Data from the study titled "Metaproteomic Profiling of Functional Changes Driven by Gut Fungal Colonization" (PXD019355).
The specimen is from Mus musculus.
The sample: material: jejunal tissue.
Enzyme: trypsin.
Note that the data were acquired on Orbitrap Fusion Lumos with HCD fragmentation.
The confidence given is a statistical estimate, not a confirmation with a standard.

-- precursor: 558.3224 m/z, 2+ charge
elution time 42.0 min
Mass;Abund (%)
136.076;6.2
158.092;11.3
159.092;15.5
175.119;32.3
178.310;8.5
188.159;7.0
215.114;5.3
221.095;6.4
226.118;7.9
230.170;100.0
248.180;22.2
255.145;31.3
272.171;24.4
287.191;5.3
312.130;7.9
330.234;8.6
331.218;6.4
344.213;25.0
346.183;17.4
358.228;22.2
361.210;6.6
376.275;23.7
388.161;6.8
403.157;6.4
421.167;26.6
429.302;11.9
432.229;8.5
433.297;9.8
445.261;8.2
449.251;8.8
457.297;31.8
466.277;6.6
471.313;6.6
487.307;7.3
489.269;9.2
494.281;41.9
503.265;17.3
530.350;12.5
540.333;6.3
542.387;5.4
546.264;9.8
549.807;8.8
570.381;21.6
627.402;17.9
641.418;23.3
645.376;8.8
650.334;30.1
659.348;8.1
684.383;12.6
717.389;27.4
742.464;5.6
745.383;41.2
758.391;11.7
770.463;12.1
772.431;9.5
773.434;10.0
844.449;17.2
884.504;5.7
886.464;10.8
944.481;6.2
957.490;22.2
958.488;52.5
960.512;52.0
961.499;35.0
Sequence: (tmt)-NLLAENGR, 0.99
Modified residues: a TMT 6/10/11-plex tag on the N-terminus
Elemental formula: C44[13C]4H83N14[15N]O15
Theoretical neutral mass: 1114.6298 Da
Precursor error: +0.4 ppm
Share of listed intensity explained: 32%
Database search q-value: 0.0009
Protein match: ATP synthase peripheral stalk subunit OSCP, mitochondrial (Atp5po, Q9DB20)
Peptide ends: one end was not made by the enzyme
Residues whose order the peaks leave open: none
Peak assignments:
* 158.092 = y1-NH3
* 175.119 = y1
* 215.114 = y2-NH3
* 230.170 = intact tag
* 344.213 = b1
* 346.183 = y3
* 429.302 = a2
* 457.297 = b2
* 542.387 = a3
* 546.264 = y5
* 549.807 = prec-NH3(2+)
* 570.381 = b3
* 641.418 = b4
* 659.348 = y6
* 742.464 = a5
* 770.463 = b5
* 772.431 = y7
* 884.504 = b6